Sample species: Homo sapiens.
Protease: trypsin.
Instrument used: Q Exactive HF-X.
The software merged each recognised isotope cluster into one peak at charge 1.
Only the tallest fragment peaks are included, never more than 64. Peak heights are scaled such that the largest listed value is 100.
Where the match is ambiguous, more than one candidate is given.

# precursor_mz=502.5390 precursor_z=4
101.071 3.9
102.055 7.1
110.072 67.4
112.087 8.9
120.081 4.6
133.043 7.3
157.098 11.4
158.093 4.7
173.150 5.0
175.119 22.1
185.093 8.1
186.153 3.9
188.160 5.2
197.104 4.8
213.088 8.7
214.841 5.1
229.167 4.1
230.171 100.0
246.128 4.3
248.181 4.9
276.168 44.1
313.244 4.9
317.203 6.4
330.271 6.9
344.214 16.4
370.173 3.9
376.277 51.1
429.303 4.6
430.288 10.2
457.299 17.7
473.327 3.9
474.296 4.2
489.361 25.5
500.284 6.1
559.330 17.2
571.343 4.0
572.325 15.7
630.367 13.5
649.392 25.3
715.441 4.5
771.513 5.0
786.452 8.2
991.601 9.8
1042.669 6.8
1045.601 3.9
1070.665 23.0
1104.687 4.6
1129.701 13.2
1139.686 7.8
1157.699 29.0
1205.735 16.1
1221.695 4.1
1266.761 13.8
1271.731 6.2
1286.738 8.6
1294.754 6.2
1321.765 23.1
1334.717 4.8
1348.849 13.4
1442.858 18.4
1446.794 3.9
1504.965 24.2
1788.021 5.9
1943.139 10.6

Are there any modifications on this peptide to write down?
Yes. What should be reported: a TMT 6/10/11-plex tag on the N-terminus, oxidation on M5, a TMT 6/10/11-plex tag on K6, carbamidomethylation on C9 and a TMT 6/10/11-plex tag on K11.

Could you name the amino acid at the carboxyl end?
Lysine (K).

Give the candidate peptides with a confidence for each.
(+229.16)-SLEAM(+15.99)K(+229.16)SHC(+57.02)LK(+229.16)
Match probability: 0.99
Next best: none in contention

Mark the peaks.
tag ion = 230.171; imm(H) = 110.072; y1 = 376.277; b7-CH4SO = 1157.699; y2 = 489.361; y3 = 649.392; b6-CH4SO = 1070.665; b3 = 559.330; b4 = 630.367; b2 = 430.288; y4 = 786.452; imm(C(cam)) = 133.043; imm(E) = 102.055; b1 = 317.203; b8-CH4SO = 1294.754; b7 = 1221.695

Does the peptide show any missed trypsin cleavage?
Count: 1. Location: after K6.

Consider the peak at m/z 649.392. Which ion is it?
The identity of the m/z 649.392 peak is y3: the last 3 residues (CLK), charge 1+.

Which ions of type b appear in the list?
b1, b2, b3, b4 and b7.

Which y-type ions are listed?
y1, y2, y3 and y4.